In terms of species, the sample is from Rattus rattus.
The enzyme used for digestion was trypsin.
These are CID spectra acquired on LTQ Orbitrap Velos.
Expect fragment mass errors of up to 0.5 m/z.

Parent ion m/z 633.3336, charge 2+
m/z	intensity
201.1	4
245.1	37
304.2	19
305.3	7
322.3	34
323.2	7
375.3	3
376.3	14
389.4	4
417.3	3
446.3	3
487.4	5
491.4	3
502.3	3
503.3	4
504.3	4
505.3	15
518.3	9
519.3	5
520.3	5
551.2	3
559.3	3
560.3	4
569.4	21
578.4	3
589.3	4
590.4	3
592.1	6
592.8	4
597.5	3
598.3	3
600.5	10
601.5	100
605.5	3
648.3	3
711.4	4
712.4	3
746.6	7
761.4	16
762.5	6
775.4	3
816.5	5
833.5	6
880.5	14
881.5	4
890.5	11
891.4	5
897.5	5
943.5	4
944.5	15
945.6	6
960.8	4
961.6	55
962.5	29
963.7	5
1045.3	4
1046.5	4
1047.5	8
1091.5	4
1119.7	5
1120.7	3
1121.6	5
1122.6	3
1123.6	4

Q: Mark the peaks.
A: 304.2 [y2 +ER], 520.3 [y4 +SE], 648.3 [y5 +Q], 761.4 [y6 +L], 890.5 [y7 +E], 376.3 [b1 +(itraq8)-A], 505.3 [b2 +E], 746.6 [b4 +LQ], 833.5 [b5 +S], 1091.5 [b7 +EE], 502.3 [y4-H2O], 503.3 [y4-NH3], 487.4 [b2-H2O], 600.5 [b3-H2O], 816.5 [b5-NH3], 944.5 [b6-H2O], 762.5 [y6 13C], 891.4 [y7 13C]

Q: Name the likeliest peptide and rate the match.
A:
- (itraq8)-AELQSEER [99%]

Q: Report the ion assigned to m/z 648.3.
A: The signal at m/z 648.3 corresponds to y5, namely the last 5 residues (QSEER), charge 1+.

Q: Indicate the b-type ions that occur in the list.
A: b1, b2, b4, b5 and b7.

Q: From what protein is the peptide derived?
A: [histone H4]-lysine(20) N-methyltransferase (Kmt5a, A0A8I6ANW6, Rattus norvegicus), residues 247 to 254; the same sequence is also encoded elsewhere (other genes: 1).